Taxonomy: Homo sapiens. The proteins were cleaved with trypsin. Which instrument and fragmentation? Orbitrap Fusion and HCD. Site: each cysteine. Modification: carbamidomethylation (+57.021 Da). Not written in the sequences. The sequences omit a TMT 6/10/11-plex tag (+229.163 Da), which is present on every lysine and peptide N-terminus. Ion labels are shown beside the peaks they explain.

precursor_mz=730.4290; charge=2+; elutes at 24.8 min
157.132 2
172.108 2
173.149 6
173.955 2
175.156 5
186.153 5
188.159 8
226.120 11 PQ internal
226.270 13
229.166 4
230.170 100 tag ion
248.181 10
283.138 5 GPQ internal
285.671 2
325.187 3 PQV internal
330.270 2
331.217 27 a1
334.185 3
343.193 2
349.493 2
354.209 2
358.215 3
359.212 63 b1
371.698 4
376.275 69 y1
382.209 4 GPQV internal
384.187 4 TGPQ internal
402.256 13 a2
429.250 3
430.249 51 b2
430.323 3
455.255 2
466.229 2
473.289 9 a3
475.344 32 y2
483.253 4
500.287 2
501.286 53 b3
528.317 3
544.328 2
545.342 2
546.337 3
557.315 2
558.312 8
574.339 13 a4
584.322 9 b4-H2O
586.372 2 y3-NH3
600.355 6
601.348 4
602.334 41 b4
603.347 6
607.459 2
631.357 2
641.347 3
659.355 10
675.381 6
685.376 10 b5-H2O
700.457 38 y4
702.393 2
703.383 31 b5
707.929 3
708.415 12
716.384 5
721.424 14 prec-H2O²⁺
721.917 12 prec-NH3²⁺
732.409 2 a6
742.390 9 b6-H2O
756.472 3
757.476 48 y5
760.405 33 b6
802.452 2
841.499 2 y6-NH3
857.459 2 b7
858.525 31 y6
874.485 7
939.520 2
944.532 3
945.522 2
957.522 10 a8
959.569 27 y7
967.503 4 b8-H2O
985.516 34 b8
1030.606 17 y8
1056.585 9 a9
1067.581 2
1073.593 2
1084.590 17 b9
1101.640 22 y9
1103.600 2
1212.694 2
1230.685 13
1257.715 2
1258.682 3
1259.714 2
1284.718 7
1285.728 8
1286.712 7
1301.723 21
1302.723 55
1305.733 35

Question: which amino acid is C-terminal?
Lysine [K].

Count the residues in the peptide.
Length: 10 residues.

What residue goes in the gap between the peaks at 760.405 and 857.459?
The gap equals 97.054 and corresponds to proline (P), which has a residue mass of 97.053.

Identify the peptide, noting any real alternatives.
EAATTGPQVK
Confidence: high, 99%

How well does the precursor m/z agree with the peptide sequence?
Calculation gives m/z 730.4297, hence an error of -0.9 ppm.